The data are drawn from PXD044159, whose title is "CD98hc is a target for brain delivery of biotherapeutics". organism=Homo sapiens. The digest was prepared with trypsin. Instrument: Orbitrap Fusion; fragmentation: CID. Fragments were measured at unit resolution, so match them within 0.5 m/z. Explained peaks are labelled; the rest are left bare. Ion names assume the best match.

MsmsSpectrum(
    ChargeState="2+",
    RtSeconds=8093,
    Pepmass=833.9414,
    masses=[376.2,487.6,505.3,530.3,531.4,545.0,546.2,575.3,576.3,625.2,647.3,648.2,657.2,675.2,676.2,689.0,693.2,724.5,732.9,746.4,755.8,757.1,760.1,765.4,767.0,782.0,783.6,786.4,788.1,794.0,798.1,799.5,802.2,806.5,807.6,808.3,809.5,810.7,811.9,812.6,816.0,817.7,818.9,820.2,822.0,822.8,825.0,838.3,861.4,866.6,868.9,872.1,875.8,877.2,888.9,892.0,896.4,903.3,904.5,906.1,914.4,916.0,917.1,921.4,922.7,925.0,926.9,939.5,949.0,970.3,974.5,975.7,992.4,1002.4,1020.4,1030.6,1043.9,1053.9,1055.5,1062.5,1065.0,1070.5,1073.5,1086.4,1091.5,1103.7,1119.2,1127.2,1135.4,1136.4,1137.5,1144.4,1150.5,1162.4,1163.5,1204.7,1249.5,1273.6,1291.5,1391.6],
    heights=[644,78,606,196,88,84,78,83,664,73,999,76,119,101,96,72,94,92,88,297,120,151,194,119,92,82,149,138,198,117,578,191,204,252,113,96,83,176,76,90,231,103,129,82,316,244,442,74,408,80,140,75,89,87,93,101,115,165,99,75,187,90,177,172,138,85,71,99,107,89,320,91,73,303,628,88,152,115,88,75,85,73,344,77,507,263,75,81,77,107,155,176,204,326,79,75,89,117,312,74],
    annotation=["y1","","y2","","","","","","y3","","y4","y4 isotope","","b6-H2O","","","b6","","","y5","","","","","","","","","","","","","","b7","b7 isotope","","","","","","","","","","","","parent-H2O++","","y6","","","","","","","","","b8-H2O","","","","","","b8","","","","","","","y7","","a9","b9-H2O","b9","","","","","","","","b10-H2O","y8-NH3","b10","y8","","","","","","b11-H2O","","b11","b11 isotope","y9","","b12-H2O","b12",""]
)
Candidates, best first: {"SLDFTELDVAAEK[TMT6plex]": "99%"}
Molecular formula: C71[13C]4H120N15[15N]O26; Calculated monoisotopic mass: 1665.8664 Da; Precursor error: +1.1 ppm; Intensity explained: 50%; Cleavages seen: 9 of 12; Source protein: Angiotensinogen (AGT, P01019); Taxon: Homo sapiens; Residues whose order the peaks leave open: S1-F4